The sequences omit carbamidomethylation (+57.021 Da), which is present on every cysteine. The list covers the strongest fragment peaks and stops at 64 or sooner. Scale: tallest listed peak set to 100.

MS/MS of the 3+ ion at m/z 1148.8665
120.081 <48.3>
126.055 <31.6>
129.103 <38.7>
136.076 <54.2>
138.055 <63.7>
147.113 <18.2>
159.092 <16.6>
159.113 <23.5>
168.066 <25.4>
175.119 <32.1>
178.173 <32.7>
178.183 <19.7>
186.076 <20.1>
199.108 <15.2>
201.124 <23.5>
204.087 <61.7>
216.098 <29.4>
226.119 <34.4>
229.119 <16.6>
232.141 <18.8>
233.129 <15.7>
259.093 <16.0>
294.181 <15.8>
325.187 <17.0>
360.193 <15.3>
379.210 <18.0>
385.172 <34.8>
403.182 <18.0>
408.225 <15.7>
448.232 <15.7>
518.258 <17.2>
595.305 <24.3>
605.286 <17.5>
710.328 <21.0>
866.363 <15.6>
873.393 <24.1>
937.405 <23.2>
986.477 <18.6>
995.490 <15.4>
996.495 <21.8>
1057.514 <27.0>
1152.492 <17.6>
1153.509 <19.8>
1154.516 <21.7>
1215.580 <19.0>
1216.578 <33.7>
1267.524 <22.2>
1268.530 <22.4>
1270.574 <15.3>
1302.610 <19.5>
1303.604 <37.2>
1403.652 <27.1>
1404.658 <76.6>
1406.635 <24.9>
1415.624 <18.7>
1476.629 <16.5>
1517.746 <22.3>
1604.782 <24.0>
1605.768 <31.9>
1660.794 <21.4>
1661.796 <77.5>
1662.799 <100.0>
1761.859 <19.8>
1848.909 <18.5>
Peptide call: SQIGASEFQEFCPTILQQLDSQACTSENQK (confidence 90%)
Intensity explained: 16%
Bond coverage: 8 of 29
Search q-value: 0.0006
Source protein: Metal cation symporter ZIP14 (Slc39a14, Q75N73)
Location: 105-134
Order not shown by the fragments: S1-Q2, I3-L19, S21-Q22, C24-T25, E27-Q29
Labelled peaks:
mz,ion
120.081,imm F
129.103,y1-H2O+
216.098,b2+
937.405,y8+
1268.530,y11+ 13C
1267.524,y11+
147.113,y1+
1152.492,y10+
605.286,y5+
518.258,y4+
866.363,y7+
Likely also present: LSFTSVGSITSGYSQSSQVFGR/2 at m/z 1148.07, with y1+ 175.119, b2+ 201.124, y2+ 232.141, y3+ 379.210, y9+ 995.490, y11+ 1215.580, y12+ 1302.610, y13+ 1403.652, y16+ 1660.794

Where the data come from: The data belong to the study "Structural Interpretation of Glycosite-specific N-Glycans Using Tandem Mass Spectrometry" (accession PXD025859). Recorded for this sample: organism: Mus musculus; material: brain; treatment: untreated; extract: MAX glycopeptide enrichment. Proteins were proteolysed with trypsin. Mass spectrometer: Orbitrap Fusion Lumos. Fragmentation method: HCD.